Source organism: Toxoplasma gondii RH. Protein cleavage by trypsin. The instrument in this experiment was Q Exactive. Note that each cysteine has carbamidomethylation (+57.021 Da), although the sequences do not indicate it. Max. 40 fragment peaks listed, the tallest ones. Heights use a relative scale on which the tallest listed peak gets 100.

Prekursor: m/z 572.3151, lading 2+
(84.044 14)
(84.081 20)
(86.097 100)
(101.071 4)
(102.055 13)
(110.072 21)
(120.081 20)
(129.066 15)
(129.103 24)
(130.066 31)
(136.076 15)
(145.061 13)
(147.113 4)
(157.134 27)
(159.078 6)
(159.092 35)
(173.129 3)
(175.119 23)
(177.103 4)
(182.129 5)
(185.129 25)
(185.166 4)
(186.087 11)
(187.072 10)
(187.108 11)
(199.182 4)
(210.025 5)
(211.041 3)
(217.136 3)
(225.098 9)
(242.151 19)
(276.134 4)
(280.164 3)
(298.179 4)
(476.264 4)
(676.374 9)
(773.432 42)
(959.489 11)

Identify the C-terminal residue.
That is arginine (R).

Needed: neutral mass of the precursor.
1142.616 Da, found by subtracting 1.00728 from the m/z and multiplying the difference by 2.

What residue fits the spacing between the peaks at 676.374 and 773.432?
The residue mass of proline (P) is 97.053, which matches the gap of 97.058.

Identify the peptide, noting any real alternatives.
IAGEPTVMIGR (confident)

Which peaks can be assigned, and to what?
immonium E-H2O 84.044
immonium L/I 86.097
int. AG-CO 101.071
immonium E 102.055
int. AG 129.066
a2 157.134
int. GE-CO 159.078
y1 175.119
b2 185.129
int. GE 187.072
b3 242.151
y4 476.264
y6 676.374
y7 773.432
y9 959.489

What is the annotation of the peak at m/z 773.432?
Ion: y7. m/z: 773.432. Corresponds to the last 7 residues (PTVMIGR), charge 1+.